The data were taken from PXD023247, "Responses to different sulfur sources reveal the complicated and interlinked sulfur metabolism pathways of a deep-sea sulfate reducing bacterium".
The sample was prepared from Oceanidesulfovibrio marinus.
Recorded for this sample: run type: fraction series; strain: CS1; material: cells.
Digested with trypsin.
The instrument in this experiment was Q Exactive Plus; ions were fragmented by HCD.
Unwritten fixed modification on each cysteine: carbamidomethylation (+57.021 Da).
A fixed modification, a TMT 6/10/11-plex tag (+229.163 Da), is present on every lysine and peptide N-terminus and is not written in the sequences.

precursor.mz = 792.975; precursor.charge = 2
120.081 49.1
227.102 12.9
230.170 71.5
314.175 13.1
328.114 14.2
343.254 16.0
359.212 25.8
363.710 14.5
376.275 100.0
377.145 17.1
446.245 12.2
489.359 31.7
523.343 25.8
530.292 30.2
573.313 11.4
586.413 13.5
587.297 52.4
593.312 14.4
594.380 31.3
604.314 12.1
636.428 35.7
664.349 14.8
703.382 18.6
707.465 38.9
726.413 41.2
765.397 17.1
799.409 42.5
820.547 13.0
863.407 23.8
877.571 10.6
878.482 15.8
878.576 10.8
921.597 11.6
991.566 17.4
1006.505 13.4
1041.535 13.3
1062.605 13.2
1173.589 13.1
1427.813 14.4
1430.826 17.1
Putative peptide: ESFATLLAFK
Probability correct: 99%
Chemical formula: C70[13C]8H123N13[15N]2O19
Intensity explained: 49%
Measured neutral mass: 1583.935 Da
Fragment annotation:
ion	m/z
y1	376.275
whole tag	230.170
F immonium	120.081
y4	707.465
y3	594.380
y2	523.343
b1	359.212
b7	991.566
b5	765.397
b6	878.482
b4	664.349
b3	593.312
b8	1062.605
y5	820.547
b2	446.245
y6	921.597
Probably mixed in: STGEVM[Oxidation]GVDETFGLAFLK/3 at m/z 792.43, with y2 489.359, b4 604.314, y3 636.428, b5 703.382, y6 877.571, b8 1006.505